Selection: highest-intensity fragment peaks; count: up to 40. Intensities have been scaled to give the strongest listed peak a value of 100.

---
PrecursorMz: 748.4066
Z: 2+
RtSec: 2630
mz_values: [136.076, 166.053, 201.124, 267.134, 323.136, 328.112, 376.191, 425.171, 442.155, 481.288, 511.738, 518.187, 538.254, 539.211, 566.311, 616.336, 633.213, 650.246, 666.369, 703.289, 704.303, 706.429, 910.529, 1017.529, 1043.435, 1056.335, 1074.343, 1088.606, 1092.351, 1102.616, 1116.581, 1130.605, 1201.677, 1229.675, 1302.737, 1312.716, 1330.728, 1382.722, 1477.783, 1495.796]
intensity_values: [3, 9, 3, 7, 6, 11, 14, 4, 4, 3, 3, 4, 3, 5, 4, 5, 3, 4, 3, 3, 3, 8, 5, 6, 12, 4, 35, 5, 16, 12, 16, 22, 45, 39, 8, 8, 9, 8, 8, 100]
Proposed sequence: IPRNPKGFGYVTF
Probability correct: 0.99
Modifications: none; Theoretical neutral mass: 1494.7983 Da; Matched intensity: 59%; Bonds covered: 7 of 12; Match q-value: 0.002; From protein: TNF receptor-associated factor 6 (TRAF6, Q9Y4K3); Protein's organism: Homo sapiens
Assignments:
| m/z | ion |
|---|---|
| 267.134 | y2+ |
| 1382.722 | y12+ |
| 481.288 | b4+ |
| 706.429 | b6+ |
| 910.529 | b8+ |
| 1130.605 | b10+ |
| 1229.675 | b11+ |
| 1330.728 | b12+ |
| 1312.716 | b12-H2O+ |
| 1102.616 | a10+ |
| 1201.677 | a11+ |
| 1302.737 | a12+ |
| 1495.796 | prec+ |
| 136.076 | imm Y |

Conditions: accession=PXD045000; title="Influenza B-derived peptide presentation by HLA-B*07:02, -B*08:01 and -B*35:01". The origin of the sample is Homo sapiens. Experimental condition: strain: C1R.B*07:02; material: B-lymphoblastoid cells; genotype: transfected with HLA-B*07:02; treatment: uninfected; extract: HLA class I peptides immunopurified with W6/32 antibody; fraction: pool 4. There was no protease digestion in this experiment. Instrument for these spectra: Q Exactive.